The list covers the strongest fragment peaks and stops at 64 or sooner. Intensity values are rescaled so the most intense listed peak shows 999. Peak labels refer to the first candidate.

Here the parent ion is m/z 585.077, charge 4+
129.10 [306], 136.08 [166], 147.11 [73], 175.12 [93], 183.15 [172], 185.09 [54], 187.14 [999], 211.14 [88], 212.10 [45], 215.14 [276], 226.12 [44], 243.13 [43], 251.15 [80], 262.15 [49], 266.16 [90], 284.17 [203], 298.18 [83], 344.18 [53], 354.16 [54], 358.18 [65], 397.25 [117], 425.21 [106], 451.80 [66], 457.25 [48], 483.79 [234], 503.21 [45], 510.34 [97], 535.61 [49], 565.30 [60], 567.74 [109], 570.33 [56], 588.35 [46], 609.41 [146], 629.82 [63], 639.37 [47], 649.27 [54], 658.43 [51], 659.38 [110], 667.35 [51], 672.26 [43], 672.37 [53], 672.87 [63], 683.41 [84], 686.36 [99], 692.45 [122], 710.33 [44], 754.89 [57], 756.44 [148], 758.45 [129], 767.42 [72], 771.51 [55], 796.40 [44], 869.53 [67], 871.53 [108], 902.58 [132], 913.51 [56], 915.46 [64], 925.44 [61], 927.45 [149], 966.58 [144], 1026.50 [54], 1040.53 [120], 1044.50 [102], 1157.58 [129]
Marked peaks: a2 (187.14), y1-H2O (129.10), b2 (215.14), y8++ (483.79), y2 (284.17), int. LP-CO (183.15), y6 (756.44), y5 (609.41), y8 (966.58), y8-CH4SO (902.58), y6-CH4SO (692.45), y3 (397.25), b14++ (686.36), y4 (510.34), y2-H2O (266.16), int. LP (211.14), int. PLM[+15.9949]VII (683.41), int. IH (251.15), y1 (147.11), y7 (869.53), y8-CH4SO++ (451.80), int. PLM[+15.9949] (358.18), b13++ (629.82), int. PLM[+15.9949]VI (570.33), b3 (344.18), int. PLM[+15.9949]V (457.25), y12-NH3++ (639.37), int. LE (243.13)
ID: TLEDGKKEAAASGLPLM[+15.9949]VIIHK
Reliability: 0.99
Could also be: none close
Modified residues: oxidation on M17
Formula: C103H177N27O32S
Monoisotopic mass: 2336.2774 Da
Bonds covered: 11 of 21
Taxon: Homo sapiens
Precursor neutral mass: 2336.279 Da
Order taken from the database: T1-L2, D4-G13

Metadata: The biological material was derived from Homo sapiens. Proteolysis: trypsin. Fragmentation by HCD.